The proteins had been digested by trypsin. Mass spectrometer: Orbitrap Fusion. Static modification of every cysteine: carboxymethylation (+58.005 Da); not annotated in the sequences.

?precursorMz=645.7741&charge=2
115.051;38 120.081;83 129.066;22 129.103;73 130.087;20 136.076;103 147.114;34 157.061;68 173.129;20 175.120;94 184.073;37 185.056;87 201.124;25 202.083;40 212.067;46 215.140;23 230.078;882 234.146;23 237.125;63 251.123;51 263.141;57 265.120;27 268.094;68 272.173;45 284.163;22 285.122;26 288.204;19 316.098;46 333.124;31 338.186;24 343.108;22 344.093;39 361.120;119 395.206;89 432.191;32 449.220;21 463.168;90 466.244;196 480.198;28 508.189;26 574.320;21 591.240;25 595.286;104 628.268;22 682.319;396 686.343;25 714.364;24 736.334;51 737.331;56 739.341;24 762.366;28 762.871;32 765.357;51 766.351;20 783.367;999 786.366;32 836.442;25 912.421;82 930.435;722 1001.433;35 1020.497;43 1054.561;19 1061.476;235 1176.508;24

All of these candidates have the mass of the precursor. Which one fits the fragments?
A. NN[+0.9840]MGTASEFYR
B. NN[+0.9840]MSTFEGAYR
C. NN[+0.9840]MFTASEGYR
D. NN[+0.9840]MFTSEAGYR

Answer: D
Matched fragment ions of the b and y series: 7 for A, 9 for B, 11 for C and 13 for D.

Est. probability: 0.90
Other candidates: N[+0.9840]NMFTSEAGYR [0.10]
Peak annotations for the leading candidate: 120.081 immonium F, 129.066 internal AG, 136.076 immonium Y, 175.120 y1, 202.083 a2, 212.067 b2-H2O, 230.078 b2, 333.124 a3, 338.186 y2, 343.108 b3-H2O, 344.093 b3-NH3, 361.120 b3, 395.206 y3, 449.220 y4-NH3, 466.244 y4, 508.189 b4, 595.286 y5, 682.319 y6, 765.357 y7-H2O, 783.367 y7, 912.421 y8-H2O, 930.435 y8, 1061.476 y9, 1176.508 y10